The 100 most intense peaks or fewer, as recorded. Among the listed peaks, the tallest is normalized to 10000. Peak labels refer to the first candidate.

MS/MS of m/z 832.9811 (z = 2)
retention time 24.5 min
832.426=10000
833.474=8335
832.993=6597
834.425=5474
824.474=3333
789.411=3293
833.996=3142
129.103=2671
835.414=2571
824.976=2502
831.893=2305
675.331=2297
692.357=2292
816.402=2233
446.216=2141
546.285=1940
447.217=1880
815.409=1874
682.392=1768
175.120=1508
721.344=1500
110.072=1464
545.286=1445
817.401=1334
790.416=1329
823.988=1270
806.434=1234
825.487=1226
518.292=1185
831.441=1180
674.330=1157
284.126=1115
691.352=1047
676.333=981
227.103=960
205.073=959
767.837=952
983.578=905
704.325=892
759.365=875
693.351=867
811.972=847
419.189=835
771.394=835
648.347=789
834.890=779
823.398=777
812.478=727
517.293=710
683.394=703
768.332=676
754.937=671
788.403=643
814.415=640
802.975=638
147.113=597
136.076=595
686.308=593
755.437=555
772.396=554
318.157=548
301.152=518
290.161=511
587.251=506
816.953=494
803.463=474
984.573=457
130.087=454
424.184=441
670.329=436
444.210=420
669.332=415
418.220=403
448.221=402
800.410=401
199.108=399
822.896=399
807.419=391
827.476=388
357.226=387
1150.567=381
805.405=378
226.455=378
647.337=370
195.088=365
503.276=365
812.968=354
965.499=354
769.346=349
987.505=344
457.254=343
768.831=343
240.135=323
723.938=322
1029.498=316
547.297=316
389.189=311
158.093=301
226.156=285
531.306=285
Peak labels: y1 +R = 175.120, y8 = 827.476, y9 +R = 983.578, b3 +SIR = 357.226, b6 +PLD = 682.392, y1-NH3 = 158.093, parent-H2O²⁺ = 823.988, parent-NH3²⁺ = 824.474, b6+i = 683.394, parent-NH3²⁺+i = 824.976, y9+i = 984.573
Peptide call: SIRPLDRPAINASVR
Reliability: 0.90
Mods: none; Calculated mass: 1663.9482 Da; Bond coverage: 4 of 14; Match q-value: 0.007; Precursor neutral mass: 1663.948 Da; Residues the ladder does not order: S1-R3, P4-D6, P8-V14

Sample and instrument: The proteins had been digested by trypsin. Fragmented using HCD.